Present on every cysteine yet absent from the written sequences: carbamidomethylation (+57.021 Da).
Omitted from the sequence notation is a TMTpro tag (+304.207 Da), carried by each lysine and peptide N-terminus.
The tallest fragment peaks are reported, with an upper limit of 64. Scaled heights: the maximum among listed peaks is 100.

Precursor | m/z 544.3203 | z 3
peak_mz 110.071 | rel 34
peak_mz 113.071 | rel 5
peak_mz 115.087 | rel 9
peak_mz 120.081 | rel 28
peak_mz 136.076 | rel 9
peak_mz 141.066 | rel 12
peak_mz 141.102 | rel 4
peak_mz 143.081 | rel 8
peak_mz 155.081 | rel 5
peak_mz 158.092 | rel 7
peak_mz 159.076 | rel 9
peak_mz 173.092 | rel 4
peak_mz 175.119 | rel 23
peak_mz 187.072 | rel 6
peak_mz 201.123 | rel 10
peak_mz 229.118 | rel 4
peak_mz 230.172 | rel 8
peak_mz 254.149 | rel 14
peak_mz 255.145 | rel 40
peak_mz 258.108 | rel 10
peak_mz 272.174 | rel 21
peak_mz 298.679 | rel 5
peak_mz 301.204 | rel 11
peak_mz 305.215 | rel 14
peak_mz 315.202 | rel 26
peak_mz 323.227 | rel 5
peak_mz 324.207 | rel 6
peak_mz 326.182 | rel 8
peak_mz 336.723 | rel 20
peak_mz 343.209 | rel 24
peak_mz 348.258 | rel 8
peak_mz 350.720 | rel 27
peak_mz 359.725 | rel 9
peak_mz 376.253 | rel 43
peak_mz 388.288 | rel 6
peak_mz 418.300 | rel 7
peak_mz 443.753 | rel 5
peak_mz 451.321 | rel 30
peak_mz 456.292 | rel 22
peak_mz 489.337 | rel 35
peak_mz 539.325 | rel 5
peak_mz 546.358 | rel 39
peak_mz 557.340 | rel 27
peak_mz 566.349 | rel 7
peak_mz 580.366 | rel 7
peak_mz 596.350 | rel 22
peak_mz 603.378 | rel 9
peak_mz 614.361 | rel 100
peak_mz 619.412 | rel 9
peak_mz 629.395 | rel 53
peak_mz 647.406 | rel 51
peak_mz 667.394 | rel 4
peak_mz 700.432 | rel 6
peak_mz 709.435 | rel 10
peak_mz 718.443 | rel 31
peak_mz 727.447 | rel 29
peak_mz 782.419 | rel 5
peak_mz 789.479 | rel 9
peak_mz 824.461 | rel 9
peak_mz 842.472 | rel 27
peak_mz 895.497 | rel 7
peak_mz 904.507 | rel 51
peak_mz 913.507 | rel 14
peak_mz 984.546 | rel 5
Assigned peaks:
115.087  internal-AA-CO
141.066  internal-GT-H2O
143.081  internal-AA
155.081  internal-TA-H2O
158.092  y1-NH3
159.076  internal-GT
173.092  internal-TA
175.119  y1
187.072  internal-AD
201.123  internal-DL-CO
229.118  internal-DL
255.145  y2-NH3
258.108  internal-AAD
272.174  y2
298.679  y6-H2O^2
305.215  whole tag
326.182  y3-NH3
343.209  y3
348.258  a1
376.253  b1
456.292  y4
489.337  b2
539.325  y5-H2O
546.358  b3
557.340  y5
596.350  y6-H2O
614.361  y6
619.412  a4
629.395  b4-H2O
647.406  b4
700.432  b5-H2O
709.435  y7-H2O
718.443  b5
727.447  y7
789.479  b6
824.461  y8-H2O
842.472  y8
895.497  y9-H2O
904.507  b7
913.507  y9
984.546  y10
Top candidate: ALGTAADLGTLAPR [very strong]
Elemental formula: C65[13C]7H124N18[15N]2O22
Theoretical neutral mass: 1629.9375 Da
Share of listed intensity explained: 74%
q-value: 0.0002
Source protein: Leukocyte receptor cluster member 9 (LENG9, Q96B70)
Taxon: Homo sapiens
Measured neutral mass: 1629.939 Da
Stretches of unproven order: none

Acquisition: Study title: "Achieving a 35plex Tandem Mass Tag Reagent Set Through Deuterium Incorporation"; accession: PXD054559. organism=Homo sapiens. Sample details: material: cells. Proteolytic enzyme: trypsin. Fragmentation was done with HCD.